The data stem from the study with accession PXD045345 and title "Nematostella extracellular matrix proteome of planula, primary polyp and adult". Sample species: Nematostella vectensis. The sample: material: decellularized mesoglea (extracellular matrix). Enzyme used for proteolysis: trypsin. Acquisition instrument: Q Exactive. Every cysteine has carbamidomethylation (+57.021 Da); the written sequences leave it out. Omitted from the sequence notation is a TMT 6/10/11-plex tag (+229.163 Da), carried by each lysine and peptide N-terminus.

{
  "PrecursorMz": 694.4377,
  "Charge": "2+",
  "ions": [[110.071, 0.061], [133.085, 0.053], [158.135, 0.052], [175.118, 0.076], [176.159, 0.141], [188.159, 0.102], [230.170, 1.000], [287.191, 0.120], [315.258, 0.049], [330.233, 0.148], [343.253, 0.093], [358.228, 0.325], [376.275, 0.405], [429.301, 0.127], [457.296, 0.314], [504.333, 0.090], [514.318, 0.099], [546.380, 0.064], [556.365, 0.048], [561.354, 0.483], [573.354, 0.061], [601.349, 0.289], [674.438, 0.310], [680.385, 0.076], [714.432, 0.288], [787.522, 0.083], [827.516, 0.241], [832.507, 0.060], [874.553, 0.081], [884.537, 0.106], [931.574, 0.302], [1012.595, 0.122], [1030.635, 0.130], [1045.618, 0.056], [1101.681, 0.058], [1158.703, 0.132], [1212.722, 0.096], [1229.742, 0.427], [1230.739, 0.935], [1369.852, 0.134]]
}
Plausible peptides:
1) GAVGSIIGQK [99%]
Calculated mass: 1386.8600 Da | Precursor error: +0.6 ppm | Explained intensity: 66% | Protein: K Homology domain-containing protein (NEMVEDRAFT_v1g236828, A7S1C6) | Residues: 256-265 | Neutral mass: 1386.861 Da | Stretches of unproven order: none
Annotation:
mz,ion
230.170,tag ion
561.354,y3
376.275,y1
358.228,b2
457.296,b3
674.438,y4
931.574,y7
601.349,b5
714.432,b6
827.516,b7
330.233,a2
1030.635,y8
429.301,a3
1012.595,b9
287.191,b1
884.537,b8
514.318,b4
504.333,y2
787.522,y5
874.553,y6
573.354,a5
1101.681,y9